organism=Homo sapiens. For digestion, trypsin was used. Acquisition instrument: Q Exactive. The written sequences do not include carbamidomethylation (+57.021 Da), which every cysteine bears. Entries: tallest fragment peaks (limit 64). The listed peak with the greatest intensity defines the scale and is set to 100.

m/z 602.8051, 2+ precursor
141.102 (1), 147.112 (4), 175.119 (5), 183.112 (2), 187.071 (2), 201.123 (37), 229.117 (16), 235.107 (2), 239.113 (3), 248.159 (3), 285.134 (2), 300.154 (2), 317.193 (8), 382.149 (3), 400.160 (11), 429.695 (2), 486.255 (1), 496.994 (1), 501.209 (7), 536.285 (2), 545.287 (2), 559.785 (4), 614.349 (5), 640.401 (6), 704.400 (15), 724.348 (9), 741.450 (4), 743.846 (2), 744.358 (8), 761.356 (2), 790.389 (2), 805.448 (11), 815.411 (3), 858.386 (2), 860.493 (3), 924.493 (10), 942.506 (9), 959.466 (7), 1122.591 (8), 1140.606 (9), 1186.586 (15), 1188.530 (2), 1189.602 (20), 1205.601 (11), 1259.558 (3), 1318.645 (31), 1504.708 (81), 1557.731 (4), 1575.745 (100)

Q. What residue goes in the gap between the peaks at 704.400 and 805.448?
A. Here the gap is 101.048, a match for threonine (T) with its residue mass of 101.048.

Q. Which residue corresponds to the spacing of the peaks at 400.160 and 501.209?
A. It works out to 101.049, which fits threonine (T) (residue mass 101.048).

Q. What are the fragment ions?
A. y1 (147.112); a2 (235.107); y2 (248.159); b3-H2O (382.149); b3 (400.160); b7^2+ (429.695); b4 (501.209); y9-H2O^2+ (536.285); y9^2+ (545.287); y6-CH4SO (640.401); y6 (704.400); y7-CH4SO (741.450); y7 (805.448); b7 (858.386); y8-H2O (924.493); y8 (942.506)

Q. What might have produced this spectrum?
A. DFHTPIM[+15.9949]VTK - 99%

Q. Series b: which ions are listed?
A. b3, b4 and b7.

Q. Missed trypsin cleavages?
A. No missed sites.

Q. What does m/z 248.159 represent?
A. What appears at m/z 248.159 is y2, namely the last 2 residues (TK), charge 1+.